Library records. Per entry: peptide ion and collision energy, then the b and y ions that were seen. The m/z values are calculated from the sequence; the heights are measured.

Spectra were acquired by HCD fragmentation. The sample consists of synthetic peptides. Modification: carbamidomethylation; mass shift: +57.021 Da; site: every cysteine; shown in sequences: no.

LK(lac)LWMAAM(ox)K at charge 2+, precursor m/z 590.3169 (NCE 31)
147.1128 332 y1
294.1482 202 y2
314.2074 999 b2
365.1853 200 y3
377.1747 18 y6^2
408.2278 26 b6^2
427.2915 225 b3
436.2224 242 y4
533.7748 60 y8^2
567.2629 259 y5
613.3708 64 b4
753.3422 332 y6
815.4484 4 b6
866.4263 446 y7
886.4855 7 b7
1066.5424 65 y8

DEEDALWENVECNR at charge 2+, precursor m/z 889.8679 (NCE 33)
175.1190 240 y1
245.0768 425 b2
289.1619 43 y2
374.1194 116 b3
449.1925 193 y3
489.1464 196 b4
560.1835 188 b5
578.2351 263 y4
677.3035 88 y5
791.3464 394 y6
859.3469 59 b7
920.3890 696 y7
1106.4684 999 y8
1219.5525 371 y9
1290.5896 113 y10
1405.6165 77 y11

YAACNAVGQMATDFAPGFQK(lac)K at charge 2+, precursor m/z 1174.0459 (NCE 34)
147.1128 32 y1
235.1077 125 b2
306.1448 61 b3
347.2289 140 y2
475.2875 53 y3
622.3559 41 y4
679.3774 48 y5
776.4301 999 y6
847.4672 163 y7
994.5356 77 y8
1109.5626 33 y9
1210.6102 64 y10
1281.6473 60 y11
1412.6879 53 y12
1597.7679 74 y14
1696.8363 26 y15

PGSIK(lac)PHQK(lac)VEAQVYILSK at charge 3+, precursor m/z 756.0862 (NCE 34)
147.1128 468 y1
155.0815 517 b2
234.1448 835 y2
242.1135 556 b3
347.2289 750 y3
355.1976 180 b4
459.2456 70 b8^2
460.3130 319 y4
555.3137 530 b5
559.3036 448 b9^2
608.8379 218 b10^2
623.3763 312 y5
652.3665 88 b6
673.3591 274 b11^2
708.8777 344 b12^2
722.4447 176 y6
772.9070 999 b13^2
789.4254 275 b7
807.9461 210 y13^2
822.4412 703 b14^2
850.5033 87 y7
856.4725 567 y14^2
903.9729 176 b15^2
917.4839 92 b8
921.5404 236 y8
956.5306 177 y15^2
960.5149 126 b16^2
1013.0726 65 y16^2
1050.5830 419 y9
1056.5886 259 y17^2
1085.0994 595 y18^2
1117.6000 81 b9
1149.6514 274 y10
1216.6685 143 b10
1345.7111 104 b11
1349.7675 192 y11
1416.7482 47 b12
1477.8260 131 y12
1544.8068 48 b13
1614.8850 56 y13
1711.9377 166 y14

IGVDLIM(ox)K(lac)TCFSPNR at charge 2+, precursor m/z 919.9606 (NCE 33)
171.1128 240 b2
175.1190 245 y1
270.1812 106 b3
289.1619 56 y2
385.2082 999 b4
386.2146 896 y3
473.2467 605 y4
498.2922 347 b5
611.3763 48 b6
620.3151 322 y5
958.5278 26 b8

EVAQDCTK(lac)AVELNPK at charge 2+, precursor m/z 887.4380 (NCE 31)
147.1128 169 y1
229.1183 451 b2
244.1656 999 y2
300.1554 175 b3
358.2085 515 y3
428.2140 50 b4
471.2926 334 y4
543.2409 98 b5
600.3351 674 y5
699.4036 339 y6
708.8374 48 b12^2
737.8640 10 y12^2
770.4407 503 y7
970.5568 368 y8
1071.6045 239 y9
1530.7104 14 b13

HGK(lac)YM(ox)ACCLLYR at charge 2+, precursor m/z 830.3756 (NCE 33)
175.1190 588 y1
195.0876 999 b2
338.1823 192 y2
395.2037 651 b3
451.2664 102 y3
478.2281 67 y7^2
558.2671 244 b4
564.3504 60 y4
705.3025 55 b5

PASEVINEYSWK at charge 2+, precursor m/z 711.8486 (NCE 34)
147.1128 999 y1
169.0972 804 b2
256.1292 435 b3
333.1921 409 y2
385.1718 521 b4
420.2242 403 y3
484.2402 536 b5
583.2875 281 y4
826.3730 408 y6
939.4570 529 y7
1038.5255 258 y8
1167.5681 113 y9
1254.6001 537 y10
1325.6372 538 y11

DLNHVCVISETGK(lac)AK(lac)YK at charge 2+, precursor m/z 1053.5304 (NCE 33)
147.1128 180 y1
229.1183 63 b2
310.1761 330 y2
343.1612 75 b3
480.2201 999 b4
510.2922 506 y3
579.2885 798 b5
581.3293 367 y4
781.4454 114 y5
838.4669 211 y6
939.5146 339 y7
1068.5571 188 y8
1155.5892 715 y9
1268.6732 463 y10
1367.7417 248 y11

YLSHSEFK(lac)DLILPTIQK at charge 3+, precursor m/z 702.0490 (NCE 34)
147.1128 207 y1
275.1714 142 y2
277.1547 75 b2
293.6816 113 y5^2
364.1867 40 b3
388.2554 98 y3
489.3031 102 y4
501.2456 40 b4
532.7560 76 b8^2
586.3559 999 y5
588.2776 121 b5
590.2695 154 b9^2
699.4399 430 y6
717.3203 123 b6
812.5240 282 y7
864.3887 233 b7
925.6081 54 y8
1040.6350 84 y9
1064.5048 144 b8
1179.5317 650 b9
1292.6157 287 b10
1405.6998 51 b11

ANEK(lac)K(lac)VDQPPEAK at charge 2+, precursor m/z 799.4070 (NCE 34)
147.1128 97 y1
186.0873 139 b2
218.1499 154 y2
315.1299 126 b3
444.2453 154 y4
515.2460 97 b4
541.2980 999 y5
669.3566 53 y6
715.3621 101 b5
784.3835 254 y7
883.4520 357 y8
1083.5681 235 y9
1283.6842 88 y10